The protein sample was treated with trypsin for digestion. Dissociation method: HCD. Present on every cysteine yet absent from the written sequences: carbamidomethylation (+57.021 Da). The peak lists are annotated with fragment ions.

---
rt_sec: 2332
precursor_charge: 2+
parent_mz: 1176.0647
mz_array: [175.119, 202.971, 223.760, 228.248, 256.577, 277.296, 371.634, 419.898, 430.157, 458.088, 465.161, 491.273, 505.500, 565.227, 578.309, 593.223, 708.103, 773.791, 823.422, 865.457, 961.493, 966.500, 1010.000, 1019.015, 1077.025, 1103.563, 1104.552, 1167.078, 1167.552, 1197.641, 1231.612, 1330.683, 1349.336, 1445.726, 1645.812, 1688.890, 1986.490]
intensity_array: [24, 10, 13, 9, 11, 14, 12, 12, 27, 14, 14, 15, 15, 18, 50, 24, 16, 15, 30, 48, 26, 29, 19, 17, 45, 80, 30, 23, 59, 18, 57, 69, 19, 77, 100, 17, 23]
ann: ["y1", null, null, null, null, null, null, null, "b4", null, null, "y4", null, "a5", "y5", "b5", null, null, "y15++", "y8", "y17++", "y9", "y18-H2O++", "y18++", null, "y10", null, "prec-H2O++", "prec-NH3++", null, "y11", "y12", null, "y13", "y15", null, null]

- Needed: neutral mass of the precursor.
  The expression (m/z − 1.00728) × 2 evaluates to 2350.115 Da.

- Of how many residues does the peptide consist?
  21 residues long.

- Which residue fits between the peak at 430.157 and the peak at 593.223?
  Spacing 163.066 -> tyrosine (Y), residue mass 163.063.

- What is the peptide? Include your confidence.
  AQDDYISLDVQHTSSISGMKR [very strong, 99%]